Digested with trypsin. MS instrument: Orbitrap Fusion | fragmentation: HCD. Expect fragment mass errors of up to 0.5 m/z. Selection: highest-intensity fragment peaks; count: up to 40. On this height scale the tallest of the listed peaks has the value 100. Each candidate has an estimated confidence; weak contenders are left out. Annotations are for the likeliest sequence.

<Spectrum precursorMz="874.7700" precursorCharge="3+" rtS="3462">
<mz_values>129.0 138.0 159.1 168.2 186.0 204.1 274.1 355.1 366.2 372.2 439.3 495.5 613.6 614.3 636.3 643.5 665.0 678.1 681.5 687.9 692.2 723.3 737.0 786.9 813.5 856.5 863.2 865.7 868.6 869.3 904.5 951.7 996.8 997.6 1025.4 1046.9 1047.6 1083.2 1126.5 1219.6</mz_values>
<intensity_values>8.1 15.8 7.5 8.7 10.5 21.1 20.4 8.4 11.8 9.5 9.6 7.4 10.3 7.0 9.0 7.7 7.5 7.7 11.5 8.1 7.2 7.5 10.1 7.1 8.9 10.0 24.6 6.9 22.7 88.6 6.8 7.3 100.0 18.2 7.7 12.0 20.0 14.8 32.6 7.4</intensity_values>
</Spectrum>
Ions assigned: 643.5 -> y6, 996.8 -> y19^2+, 665.0 -> y19^3+, 1046.9 -> y20^2+ +T, 1126.5 -> y22^2+ +SA, 1219.6 -> y23^2+ +W, 186.0 -> b2 +QG, 129.0 -> y1-H2O, 355.1 -> b3-NH3, 614.3 -> b6-NH3, 372.2 -> b3 or y4-H2O, 813.5 -> a8 or y23^3+, 868.6 -> precursor-H2O^3+, 159.1 -> imm. W
Sequence: QGWSATPIANGSLGHDIHHPRGDAK
Match confidence: probable, 90%
Theoretical neutral mass: 2621.2847 Da | Precursor error: +1.3 ppm | Matched intensity: 40% | Bonds covered: 5 of 24 | Precursor neutral mass: 2621.288 Da | Order not fixed by the main ion series: Q1-G2, S4-A5, P7-H19, P20-K25